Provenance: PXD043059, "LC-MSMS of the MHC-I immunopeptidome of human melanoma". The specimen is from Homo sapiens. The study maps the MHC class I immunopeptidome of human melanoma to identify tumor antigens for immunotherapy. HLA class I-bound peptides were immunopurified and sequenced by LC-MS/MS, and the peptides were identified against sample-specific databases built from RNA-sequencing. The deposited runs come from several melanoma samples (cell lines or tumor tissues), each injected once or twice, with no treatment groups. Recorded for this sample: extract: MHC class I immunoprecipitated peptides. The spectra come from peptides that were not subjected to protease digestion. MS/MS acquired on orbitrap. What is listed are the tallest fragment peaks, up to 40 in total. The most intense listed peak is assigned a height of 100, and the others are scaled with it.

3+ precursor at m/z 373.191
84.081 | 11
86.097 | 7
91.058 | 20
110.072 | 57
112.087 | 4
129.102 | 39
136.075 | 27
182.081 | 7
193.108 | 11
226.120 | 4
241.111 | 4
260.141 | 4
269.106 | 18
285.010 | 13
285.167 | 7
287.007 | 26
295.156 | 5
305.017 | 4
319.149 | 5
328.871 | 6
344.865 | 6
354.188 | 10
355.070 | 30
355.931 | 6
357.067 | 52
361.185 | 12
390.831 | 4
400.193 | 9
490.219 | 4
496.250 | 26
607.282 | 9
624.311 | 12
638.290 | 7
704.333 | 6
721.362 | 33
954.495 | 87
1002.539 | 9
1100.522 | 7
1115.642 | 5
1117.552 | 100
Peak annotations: 182.081 [y1 +Y], 496.250 [y4 +SRA], 624.311 [y5 +Q], 721.362 [y6 +P], 361.185 [y6++], 269.106 [b2 +HM], 607.282 [y5-NH3], 704.333 [y6-NH3], 241.111 [a2], 1117.552 [precursor], 84.081 [immonium K-NH3], 110.072 [immonium H], 112.087 [immonium R-NH3], 136.075 [immonium Y]
Candidate: HMKPQSRAY
Probability correct: 99%
PTMs: none
Bond coverage: 5 of 8
Protein: POC1 centriolar protein homolog A (POC1A, Q8NBT0)
Protein positions: 47-55
Observed mass: 1116.551 Da
Order not fixed by the main ion series: H1-M2, S6-A8